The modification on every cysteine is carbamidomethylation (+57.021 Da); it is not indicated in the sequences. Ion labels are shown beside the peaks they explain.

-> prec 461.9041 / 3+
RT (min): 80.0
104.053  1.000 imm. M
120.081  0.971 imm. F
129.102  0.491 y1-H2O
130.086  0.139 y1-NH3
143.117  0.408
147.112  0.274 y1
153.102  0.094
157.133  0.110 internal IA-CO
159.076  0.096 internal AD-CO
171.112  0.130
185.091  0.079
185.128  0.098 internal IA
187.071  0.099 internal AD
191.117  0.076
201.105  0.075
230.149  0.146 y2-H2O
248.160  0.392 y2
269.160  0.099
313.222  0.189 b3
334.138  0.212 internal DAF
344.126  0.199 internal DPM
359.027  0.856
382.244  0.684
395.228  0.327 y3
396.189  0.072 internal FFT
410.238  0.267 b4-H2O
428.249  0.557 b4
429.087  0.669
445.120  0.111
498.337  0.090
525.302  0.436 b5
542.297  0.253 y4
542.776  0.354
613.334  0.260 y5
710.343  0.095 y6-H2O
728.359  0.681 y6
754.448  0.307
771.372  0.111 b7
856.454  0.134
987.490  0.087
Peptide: KIADPMDAFFTK 99%
PTMs: none | Matched intensity: 64% | Bonds covered: 9 of 11 | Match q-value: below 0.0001 | Observed mass: 1382.690 Da

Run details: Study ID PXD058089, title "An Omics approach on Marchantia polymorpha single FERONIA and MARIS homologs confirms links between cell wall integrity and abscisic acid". Sample from Marchantia polymorpha. Proteins were cut into peptides with trypsin. Measured on Q Exactive Plus (HCD).